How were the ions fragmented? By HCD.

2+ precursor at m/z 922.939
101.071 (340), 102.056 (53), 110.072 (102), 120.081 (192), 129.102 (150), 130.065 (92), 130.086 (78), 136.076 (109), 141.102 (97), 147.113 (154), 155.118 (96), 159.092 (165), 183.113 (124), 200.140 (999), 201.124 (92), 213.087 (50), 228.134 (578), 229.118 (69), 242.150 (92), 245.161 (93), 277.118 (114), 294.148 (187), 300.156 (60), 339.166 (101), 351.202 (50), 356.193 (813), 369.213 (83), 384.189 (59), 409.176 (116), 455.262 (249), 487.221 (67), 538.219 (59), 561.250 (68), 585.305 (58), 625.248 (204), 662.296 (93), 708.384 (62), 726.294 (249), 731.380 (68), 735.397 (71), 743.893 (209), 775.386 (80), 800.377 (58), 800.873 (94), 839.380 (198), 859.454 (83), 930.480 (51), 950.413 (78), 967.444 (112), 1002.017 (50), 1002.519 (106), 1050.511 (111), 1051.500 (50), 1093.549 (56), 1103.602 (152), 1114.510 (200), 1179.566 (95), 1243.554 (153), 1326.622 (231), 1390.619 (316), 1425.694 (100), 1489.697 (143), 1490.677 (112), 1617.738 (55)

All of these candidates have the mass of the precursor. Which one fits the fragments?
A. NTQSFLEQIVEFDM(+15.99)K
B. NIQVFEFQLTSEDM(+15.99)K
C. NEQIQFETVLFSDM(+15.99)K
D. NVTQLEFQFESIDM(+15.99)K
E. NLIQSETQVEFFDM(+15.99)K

B = NIQVFEFQLTSEDM(+15.99)K. Looking at matched b and y ions, we get 3 for A, 17 for B, 3 for C, 3 for D and 5 for E.

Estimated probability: 99%
Interpreted peaks: 147.113 (y1+); 294.148 (y2+); 409.176 (y3+); 538.219 (y4+); 625.248 (y5+); 726.294 (y6+); 839.380 (y7+); 967.444 (y8+); 1114.510 (y9+); 1243.554 (y10+); 1390.619 (y11+); 1489.697 (y12+); 1617.738 (y13+); 228.134 (b2+); 356.193 (b3+); 455.262 (b4+); 731.380 (b6+); 129.102 (y1-H2O+); 130.086 (y1-NH3+); 277.118 (y2-NH3+); 561.250 (y5-CH4SO+); 662.296 (y6-CH4SO+); 775.386 (y7-CH4SO+); 950.413 (y8-NH3+); 1050.511 (y9-CH4SO+); 1326.622 (y11-CH4SO+); 1425.694 (y12-CH4SO+); 800.377 (y13-H2O++); 339.166 (b3-NH3+); 585.305 (b5-NH3+); 200.140 (a2+); 242.150 (int(IQ)); 101.071 (immonium Q); 102.056 (immonium E); 120.081 (immonium F); 800.873 (y13-H2O++ 13C)